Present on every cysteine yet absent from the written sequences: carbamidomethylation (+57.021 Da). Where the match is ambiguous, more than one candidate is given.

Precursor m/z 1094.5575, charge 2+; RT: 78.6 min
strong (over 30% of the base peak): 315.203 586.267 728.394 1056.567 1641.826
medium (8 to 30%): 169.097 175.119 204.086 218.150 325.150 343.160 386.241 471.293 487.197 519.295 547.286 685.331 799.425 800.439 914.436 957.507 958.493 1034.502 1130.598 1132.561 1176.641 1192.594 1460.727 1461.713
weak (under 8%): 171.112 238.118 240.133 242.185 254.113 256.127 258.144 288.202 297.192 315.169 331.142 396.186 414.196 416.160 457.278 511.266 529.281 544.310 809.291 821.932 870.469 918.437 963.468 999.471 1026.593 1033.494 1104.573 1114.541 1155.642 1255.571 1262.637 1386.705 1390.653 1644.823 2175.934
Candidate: KLSSMPSACAVVSAAPSSAAPAK (confidence 99%)
Formula: C92H158N26O31S2; Theoretical neutral mass: 2187.1028 Da; Error: -1.1 ppm; Intensity explained: 68%; Bonds covered: 14 of 22; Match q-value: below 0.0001; Source protein: Large ribosomal subunit protein P2 (G4VFI4); Protein positions: 61-83; Measured neutral mass: 2187.100 Da; Order not shown by the fragments: K1-L2, S3-M5, P6-A8, C9-A10, P16-S17, A22-K23
Ion assignments: 315.203 (y3) | 728.394 (y8) | 1641.826 (y18) | 1056.567 (y12) | 586.267 (internal PSACAV) | 386.241 (y4) | 1132.561 (b11) | 957.507 (y11) | 547.286 (b5) | 218.150 (y2) | 169.097 (internal AP) | 487.197 (internal PSACA) | 799.425 (y9) | 519.295 (a5) | 1460.727 (b15) | 343.160 (internal APSS) | 1155.642 (y13) | 529.281 (b5-18) | 1386.705 (y15) | 414.196 (internal PSSAA) | 870.469 (y10) | 1114.541 (b11-18) | 416.160 (internal PSAC) | 1644.823 (b17) | 331.142 (internal CAV) | 240.133 (internal AAP) | 544.310 (y6) | 256.127 (internal PSA) | 457.278 (y5) | 258.144 (internal VSA) | 1033.494 (b10) | 171.112 (internal AV) | 297.192 (y3-18) | 238.118 (internal PSA-18) | 242.185 (b2)

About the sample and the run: The sample derives from Schistosoma mansoni. Sample conditions: material: male head; time: adult, 45 days after mouse infection; sex: male. Proteolytic enzyme: trypsin.